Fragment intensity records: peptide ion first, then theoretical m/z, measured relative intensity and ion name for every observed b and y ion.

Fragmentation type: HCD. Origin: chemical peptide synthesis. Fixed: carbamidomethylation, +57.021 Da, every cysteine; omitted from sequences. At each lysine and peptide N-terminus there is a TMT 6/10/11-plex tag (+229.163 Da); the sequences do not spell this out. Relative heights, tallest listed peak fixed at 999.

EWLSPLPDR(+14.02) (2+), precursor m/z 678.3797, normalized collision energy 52
189.135  759 y1
304.162  20 y2
359.213  999 b1
401.214  90 y3
499.277  10 y8^2
514.298  10 y4
545.292  490 b2
611.351  30 y5
658.376  200 b3
698.383  20 y6
745.408  90 b4
811.467  10 y7

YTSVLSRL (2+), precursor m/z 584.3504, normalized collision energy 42
132.102  64 y1
288.203  64 y2
375.235  145 y3
393.234  354 b1
488.319  64 y4
494.281  226 b2
518.803  370 b7^2
581.313  967 b3
587.388  64 y5
674.420  145 y6
680.382  999 b4
775.467  274 y7
793.466  338 b5
880.498  161 b6

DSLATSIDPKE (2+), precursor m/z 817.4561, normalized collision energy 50
345.197  929 b1
432.229  999 b2
505.318  180 y2
545.313  569 b3
602.371  619 y3
616.350  390 b4
717.398  150 y4
804.430  80 b6
1032.541  40 b8